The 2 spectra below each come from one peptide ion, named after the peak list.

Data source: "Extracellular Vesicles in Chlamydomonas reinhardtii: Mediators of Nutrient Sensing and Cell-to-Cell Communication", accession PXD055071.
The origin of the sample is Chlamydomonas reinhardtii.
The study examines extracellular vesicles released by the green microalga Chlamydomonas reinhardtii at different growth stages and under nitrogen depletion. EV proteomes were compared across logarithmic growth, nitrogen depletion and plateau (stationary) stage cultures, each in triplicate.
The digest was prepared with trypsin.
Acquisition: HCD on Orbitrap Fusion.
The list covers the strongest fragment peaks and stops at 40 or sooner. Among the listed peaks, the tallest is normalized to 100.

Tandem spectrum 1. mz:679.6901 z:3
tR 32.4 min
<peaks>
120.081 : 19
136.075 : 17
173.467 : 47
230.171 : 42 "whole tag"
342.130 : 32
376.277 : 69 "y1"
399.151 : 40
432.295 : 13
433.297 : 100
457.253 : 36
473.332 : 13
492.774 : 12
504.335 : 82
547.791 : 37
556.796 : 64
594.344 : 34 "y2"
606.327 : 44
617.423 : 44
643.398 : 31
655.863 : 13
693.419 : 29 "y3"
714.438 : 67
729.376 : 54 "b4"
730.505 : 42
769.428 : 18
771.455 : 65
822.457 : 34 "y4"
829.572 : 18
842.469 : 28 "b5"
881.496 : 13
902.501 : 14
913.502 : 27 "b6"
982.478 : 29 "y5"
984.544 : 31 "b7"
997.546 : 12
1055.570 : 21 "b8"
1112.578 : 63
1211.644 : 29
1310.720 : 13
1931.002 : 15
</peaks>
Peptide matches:
1) (+229.16)-WSPELAAAC(+57.02)EVW(+31.99)K(+229.16): 0.90

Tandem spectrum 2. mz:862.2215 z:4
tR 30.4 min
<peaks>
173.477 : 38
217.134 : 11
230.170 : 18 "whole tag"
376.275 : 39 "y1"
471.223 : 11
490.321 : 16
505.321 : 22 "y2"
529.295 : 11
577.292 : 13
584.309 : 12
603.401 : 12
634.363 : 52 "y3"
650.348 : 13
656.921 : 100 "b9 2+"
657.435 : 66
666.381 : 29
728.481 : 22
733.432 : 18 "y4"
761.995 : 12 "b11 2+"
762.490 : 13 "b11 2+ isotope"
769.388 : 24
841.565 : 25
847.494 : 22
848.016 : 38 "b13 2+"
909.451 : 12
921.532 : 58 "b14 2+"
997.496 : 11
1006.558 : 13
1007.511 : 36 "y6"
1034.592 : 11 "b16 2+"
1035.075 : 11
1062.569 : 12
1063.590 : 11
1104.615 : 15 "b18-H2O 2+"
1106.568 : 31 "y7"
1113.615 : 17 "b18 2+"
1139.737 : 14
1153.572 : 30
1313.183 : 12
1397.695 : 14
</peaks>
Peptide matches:
1) (+229.16)-AALSIGNVK(+229.16)PLGDM(+15.99)PEGTIVC(+57.02)NVEEK(+229.16) picked at isotope +1: 0.90